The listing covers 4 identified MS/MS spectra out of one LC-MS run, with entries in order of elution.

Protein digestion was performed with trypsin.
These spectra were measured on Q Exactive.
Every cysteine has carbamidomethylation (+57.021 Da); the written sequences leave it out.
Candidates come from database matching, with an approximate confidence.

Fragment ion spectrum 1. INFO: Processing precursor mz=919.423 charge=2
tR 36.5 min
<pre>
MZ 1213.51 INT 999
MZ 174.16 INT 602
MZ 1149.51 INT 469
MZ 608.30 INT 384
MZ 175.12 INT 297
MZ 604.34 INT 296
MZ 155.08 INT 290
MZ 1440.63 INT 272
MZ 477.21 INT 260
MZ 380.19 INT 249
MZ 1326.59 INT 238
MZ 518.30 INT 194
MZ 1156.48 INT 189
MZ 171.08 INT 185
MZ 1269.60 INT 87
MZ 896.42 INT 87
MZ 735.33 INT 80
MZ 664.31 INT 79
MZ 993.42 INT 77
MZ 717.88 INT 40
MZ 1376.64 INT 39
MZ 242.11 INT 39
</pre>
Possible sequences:
- GPATANLGYEEAGVAM[+15.9949]DR (prob. 99%)
PTMs: oxidation on M16 | Explained intensity: 67% | Order not fixed by the main ion series: G1-P2, A3-A5, G13-D17
Labelled peaks: y1 175.12, y6 664.31, y7 735.33, y9 993.42, y10 1156.48, y11 1213.51, y12 1326.59, y13 1440.63, b2 155.08, y11-CH4SO 1149.51, y13-CH4SO 1376.64, b5-H2O 380.19, b7-NH3 608.30

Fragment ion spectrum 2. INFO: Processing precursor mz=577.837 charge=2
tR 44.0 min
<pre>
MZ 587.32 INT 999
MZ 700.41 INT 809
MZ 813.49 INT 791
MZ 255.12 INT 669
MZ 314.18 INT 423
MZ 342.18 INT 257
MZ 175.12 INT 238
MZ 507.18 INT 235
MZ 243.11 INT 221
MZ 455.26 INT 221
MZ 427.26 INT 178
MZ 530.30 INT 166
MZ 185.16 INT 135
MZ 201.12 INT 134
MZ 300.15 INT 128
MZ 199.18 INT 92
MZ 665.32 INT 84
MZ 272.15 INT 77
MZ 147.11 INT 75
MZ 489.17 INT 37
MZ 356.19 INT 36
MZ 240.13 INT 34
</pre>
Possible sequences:
- GGAGVLLGGAAGVR (prob. 90%)
PTMs: none | Explained intensity: 71% | Order not fixed by the main ion series: G1-G4, G9-V13
Labelled peaks: y1 175.12, y6 530.30, y7 587.32, y8 700.41, y9 813.49, b4 243.11, b5 342.18, b6 455.26, y3-NH3 314.18, a6 427.26

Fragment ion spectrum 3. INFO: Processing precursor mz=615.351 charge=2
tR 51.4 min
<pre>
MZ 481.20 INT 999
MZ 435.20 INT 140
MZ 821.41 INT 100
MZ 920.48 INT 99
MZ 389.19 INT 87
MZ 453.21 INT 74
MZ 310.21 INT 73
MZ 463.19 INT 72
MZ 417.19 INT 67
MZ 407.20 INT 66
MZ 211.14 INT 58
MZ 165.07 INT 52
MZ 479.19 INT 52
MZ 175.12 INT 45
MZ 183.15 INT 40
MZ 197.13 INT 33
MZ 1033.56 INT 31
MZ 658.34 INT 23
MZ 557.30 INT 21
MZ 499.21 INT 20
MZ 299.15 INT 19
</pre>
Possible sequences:
- VPIVYTGPLDR (prob. 99%)
PTMs: none | Explained intensity: 20% | Order not fixed by the main ion series: V1-P2, G7-D10
Labelled peaks: y1 175.12, y5 557.30, y6 658.34, y7 821.41, y8 920.48, y9 1033.56, b2 197.13, b3 310.21

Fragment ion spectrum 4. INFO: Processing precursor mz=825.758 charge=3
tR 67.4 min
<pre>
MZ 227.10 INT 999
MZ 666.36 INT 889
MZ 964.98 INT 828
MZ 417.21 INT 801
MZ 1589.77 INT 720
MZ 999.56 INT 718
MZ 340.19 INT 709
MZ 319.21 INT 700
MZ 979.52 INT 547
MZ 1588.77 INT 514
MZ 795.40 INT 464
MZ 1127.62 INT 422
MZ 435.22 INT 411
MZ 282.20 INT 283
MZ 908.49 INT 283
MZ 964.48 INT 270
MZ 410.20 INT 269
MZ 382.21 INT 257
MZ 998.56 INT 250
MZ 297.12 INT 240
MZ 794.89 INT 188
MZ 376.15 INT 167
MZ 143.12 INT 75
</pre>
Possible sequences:
- AVYTLPELPYDYAALEPHISGR (prob. 90%)
PTMs: none | Explained intensity: 60% | Order not fixed by the main ion series: A1-T4, P6-L8, P9-A13, L15-E16, P17-R22
Labelled peaks: y6 666.36, y8 908.49, y9 979.52, y14 1588.77, y14(2+) 794.89, y17(2+) 964.48, b4 435.22, b4-H2O 417.21, a2 143.12, internal PE 227.10, internal LPE 340.19, internal PYD 376.15, y14 M+1 1589.77